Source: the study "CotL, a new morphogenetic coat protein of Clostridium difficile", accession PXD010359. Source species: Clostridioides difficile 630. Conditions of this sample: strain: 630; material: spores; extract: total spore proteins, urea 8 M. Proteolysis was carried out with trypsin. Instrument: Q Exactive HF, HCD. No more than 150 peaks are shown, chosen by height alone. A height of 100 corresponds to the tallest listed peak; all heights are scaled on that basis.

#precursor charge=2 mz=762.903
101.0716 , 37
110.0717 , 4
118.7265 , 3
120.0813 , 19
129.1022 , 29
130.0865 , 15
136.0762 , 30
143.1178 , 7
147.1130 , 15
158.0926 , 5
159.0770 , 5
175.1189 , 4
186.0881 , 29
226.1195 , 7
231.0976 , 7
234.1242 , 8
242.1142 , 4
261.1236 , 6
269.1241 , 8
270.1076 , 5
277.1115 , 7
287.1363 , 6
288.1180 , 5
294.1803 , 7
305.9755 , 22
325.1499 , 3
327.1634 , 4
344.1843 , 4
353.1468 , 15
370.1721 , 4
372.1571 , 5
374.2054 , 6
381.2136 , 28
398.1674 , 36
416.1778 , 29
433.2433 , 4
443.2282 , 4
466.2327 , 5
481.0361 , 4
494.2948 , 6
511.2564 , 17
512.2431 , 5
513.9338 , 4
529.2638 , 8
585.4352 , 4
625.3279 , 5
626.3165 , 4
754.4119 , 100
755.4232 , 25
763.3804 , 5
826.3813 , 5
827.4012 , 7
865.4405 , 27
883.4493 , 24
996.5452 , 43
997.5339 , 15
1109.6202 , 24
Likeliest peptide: [Carbamidomethyl]-AGTELLEPYLSFK (confidence 65%)
Precursor neutral mass: 1523.791 Da
Peak annotations:
101.07  a1
120.08  imm F
129.10  y1-H2O
130.09  y1-NH3
136.08  imm Y
147.11  y1
158.09  a2
159.08  int GT
186.09  b2
231.10  int TE
261.12  int PY
269.12  b3-H2O
270.11  int GTE-H2O
287.14  b3
288.12  int GTE
294.18  y2
344.18  int TEL
374.21  int PYL
381.21  y3
398.17  b4-H2O
416.18  b4
494.29  y4
511.26  b5-H2O
529.26  b5
754.41  y6
865.44  y7-H2O
883.45  y7
996.55  y8
1109.62  y9